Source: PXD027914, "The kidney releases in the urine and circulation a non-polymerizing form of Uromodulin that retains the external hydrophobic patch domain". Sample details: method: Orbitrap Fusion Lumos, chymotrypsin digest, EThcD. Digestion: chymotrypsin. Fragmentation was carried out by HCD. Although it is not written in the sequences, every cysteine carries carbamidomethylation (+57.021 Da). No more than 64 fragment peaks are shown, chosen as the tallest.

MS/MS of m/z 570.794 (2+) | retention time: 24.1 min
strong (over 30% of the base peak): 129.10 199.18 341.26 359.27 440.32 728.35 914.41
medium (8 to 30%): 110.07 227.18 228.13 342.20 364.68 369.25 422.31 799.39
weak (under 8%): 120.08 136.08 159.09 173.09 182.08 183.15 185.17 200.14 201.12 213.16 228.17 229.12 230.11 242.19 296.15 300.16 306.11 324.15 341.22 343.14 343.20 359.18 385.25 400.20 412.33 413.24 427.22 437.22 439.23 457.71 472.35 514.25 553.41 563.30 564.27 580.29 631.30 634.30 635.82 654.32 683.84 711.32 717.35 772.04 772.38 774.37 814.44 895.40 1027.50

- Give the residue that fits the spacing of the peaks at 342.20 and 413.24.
  The spacing of 71.04 matches alanine (A), whose residue mass is 71.04.

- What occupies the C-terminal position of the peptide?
  Phenylalanine, i.e. F.

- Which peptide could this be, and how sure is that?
  IIDAPGHRDF (very high)

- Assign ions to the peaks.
  110.07: Imm-H; 120.08: Imm-F; 199.18: a(2); 227.18: b(2); 300.16: internal-IDA; 342.20: b(3); 364.68: y(6)^2; 385.25: a(4); 400.20: y(7)^2; 413.24: b(4); 437.22: y(3); 457.71: y(8)^2; 514.25: y(9)^2; 631.30: y(5); 711.32: y(6)-17; 728.35: y(6); 799.39: y(7); 914.41: y(8); 1027.50: y(9)

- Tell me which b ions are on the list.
  b2, b3 and b4.